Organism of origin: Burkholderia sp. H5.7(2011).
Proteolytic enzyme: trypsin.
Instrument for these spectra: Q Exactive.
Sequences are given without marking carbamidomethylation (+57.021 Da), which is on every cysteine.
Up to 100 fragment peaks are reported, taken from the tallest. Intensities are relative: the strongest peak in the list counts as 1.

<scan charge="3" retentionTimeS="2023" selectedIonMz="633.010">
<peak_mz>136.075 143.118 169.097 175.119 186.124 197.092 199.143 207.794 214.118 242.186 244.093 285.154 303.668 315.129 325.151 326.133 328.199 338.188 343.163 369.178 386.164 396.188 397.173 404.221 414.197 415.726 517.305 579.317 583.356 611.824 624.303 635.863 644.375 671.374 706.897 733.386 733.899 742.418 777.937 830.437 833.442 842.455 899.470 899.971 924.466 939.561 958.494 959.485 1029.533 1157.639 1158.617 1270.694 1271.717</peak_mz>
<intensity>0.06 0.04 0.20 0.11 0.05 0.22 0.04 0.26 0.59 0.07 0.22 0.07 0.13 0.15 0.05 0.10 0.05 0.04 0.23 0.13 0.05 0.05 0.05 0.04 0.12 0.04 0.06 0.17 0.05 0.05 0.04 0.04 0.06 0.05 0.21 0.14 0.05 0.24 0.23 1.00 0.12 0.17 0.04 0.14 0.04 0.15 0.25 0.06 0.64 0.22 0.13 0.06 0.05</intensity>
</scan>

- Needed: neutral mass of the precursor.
  A neutral mass of 1896.008 Da follows from (m/z − 1.00728) × 3.

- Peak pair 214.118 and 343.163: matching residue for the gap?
  Taking the difference yields 129.045, in agreement with glutamate (E), residue mass 129.043.

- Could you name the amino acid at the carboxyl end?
  Arginine (R)

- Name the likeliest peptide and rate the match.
  VNEAAAALKAQPSELTQR [99%]

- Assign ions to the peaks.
  175.12 is y_1; 404.22 is y_3; 517.31 is y_4; 733.39 is y_6; 830.44 is y_7; 415.73 is y_7^2; 958.49 is y_8; 1029.53 is y_9; 1157.64 is y_10; 579.32 is y_10^2; 1270.69 is y_11; 635.86 is y_11^2; 671.37 is y_12^2; 706.90 is y_13^2; 742.42 is y_14^2; 777.94 is y_15^2; 842.46 is y_16^2; 899.47 is y_17^2; 214.12 is b_2; 343.16 is b_3; 414.20 is b_4; 733.90 is y_14-NH3^2; 833.44 is y_16-H2O^2; 197.09 is b_2-NH3; 325.15 is b_3-H2O; 326.13 is b_3-NH3; 396.19 is b_4-H2O; 397.17 is b_4-NH3; 186.12 is a_2; 242.19 is int. LK; 244.09 is int. NE; 285.15 is int. AAAA; 315.13 is int. NEA; 328.20 is int. KAQ

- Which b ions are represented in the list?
  b2, b3 and b4.